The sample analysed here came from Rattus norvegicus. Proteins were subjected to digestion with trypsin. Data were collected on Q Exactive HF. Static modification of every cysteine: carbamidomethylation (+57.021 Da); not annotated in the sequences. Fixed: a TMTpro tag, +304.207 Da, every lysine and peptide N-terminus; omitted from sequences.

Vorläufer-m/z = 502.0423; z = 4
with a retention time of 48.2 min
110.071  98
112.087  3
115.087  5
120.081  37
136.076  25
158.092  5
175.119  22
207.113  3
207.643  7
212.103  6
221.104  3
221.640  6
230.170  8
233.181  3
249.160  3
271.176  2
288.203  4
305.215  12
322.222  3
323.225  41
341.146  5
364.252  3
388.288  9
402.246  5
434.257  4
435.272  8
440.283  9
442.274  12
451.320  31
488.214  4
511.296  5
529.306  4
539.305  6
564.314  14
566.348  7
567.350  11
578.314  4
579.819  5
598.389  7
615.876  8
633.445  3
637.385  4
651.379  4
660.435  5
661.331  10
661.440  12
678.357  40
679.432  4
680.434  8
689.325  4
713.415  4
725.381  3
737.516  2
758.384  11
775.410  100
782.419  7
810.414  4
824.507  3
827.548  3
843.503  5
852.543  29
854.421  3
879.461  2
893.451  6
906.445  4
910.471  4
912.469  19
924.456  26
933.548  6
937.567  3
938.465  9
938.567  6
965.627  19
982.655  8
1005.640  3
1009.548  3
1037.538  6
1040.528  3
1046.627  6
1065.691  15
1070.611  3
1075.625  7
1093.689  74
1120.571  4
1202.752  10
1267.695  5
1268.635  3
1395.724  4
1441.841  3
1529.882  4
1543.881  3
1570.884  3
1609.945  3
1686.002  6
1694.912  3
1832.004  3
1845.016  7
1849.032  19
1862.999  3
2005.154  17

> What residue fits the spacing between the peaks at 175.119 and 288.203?
The spacing of 113.084 matches leucine or isoleucine (L/I), whose residue mass is 113.084.

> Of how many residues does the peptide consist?
Number of residues: 11.

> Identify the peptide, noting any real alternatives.
KDLQHPNEFIR
Confidence: 0.99

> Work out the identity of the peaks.
110.071 immonium H, 112.087 immonium R-NH3, 120.081 immonium F, 158.092 y1-NH3, 175.119 y1, 212.103 int(PN), 271.176 y2-NH3, 288.203 y2, 305.215 whole tag, 341.146 int(PNE), 435.272 y3, 488.214 int(PNEF), 564.314 y4, 615.876 b5++, 661.331 y5-NH3, 678.357 y5, 737.516 b1, 758.384 y6-NH3, 775.410 y6, 852.543 b2, 912.469 y7, 965.627 b3, 1040.528 y8, 1065.691 a4, 1093.689 b4, 1268.635 y10, 1441.841 b7, 1570.884 b8, 2005.154 p